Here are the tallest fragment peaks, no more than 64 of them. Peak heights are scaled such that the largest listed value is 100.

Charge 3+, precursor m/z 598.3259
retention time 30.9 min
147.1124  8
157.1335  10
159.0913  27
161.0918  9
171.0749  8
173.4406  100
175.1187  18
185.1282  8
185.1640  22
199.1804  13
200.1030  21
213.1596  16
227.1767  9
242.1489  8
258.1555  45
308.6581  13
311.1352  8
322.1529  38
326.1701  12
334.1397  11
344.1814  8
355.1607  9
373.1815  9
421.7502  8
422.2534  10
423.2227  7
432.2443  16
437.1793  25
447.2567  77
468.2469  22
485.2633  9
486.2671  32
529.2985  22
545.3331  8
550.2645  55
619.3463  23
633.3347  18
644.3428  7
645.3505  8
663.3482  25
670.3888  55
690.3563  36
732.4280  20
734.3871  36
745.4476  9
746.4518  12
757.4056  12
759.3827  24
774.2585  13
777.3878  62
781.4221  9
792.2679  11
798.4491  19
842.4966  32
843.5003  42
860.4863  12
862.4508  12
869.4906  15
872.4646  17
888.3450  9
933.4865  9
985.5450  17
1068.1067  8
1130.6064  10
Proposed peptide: FKLTEIQAQAILDM(ox)R
Confidence in the match: 99%
PTMs: oxidation on M14
Chemical formula: C79H133N21O24S
Mass error: +0.3 ppm
Backbone bonds with an ion: 10 of 14
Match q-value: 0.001
Measured neutral mass: 1791.956 Da
Order taken from the database: F1-E5
Marked peaks: 175.1187 y1 | 258.1555 b2-18 | 322.1529 y2 | 326.1701 int(LTE-18) | 344.1814 int(LTE) | 373.1815 y3-64 | 437.1793 y3 | 486.2671 y4-64 | 550.2645 y4 | 619.3463 b5 | 663.3482 y5 | 670.3888 b12-17^2+ | 732.4280 b6 | 734.3871 y6 | 798.4491 y7-64 | 860.4863 b7 | 862.4508 y7 | 933.4865 y8 | 1130.6064 b10

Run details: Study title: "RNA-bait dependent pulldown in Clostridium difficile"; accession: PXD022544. Biological source: Clostridioides difficile 630. Experimental condition: strain: 630; material: cell lysate; extract: RNA-bait pull-down eluate (streptavidin beads). The digest was prepared with trypsin. The instrument in this experiment was Orbitrap Fusion; ions were fragmented by HCD.